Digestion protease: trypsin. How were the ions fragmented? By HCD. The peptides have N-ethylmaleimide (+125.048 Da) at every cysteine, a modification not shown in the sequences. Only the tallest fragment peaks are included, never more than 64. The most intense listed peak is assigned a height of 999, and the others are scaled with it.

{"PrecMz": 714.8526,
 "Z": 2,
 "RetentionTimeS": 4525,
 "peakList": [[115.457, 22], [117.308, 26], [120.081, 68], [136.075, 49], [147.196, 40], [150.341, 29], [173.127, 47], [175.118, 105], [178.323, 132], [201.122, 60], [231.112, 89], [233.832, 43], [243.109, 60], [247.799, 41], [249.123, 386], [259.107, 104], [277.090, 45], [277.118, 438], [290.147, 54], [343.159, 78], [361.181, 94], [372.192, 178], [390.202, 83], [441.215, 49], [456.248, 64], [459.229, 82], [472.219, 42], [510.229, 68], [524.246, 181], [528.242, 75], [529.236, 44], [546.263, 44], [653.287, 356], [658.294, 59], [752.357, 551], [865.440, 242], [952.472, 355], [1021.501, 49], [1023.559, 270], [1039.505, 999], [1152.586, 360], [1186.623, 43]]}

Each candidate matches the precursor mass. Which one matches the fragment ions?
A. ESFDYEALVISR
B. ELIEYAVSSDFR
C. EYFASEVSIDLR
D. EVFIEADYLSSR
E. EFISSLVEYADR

E

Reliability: near certain
Annotation:
1039.505: y9
752.357: y6
277.118: b2
249.123: a2
1152.586: y10
653.287: y5
952.472: y8
865.440: y7
524.246: y4
372.192: b3-18
175.118: y1
259.107: b2-18
361.181: y3
390.202: b3
120.081: Imm-F
201.122: int IS
290.147: y2
1021.501: y9-18
136.075: Imm-Y
173.127: int IS-28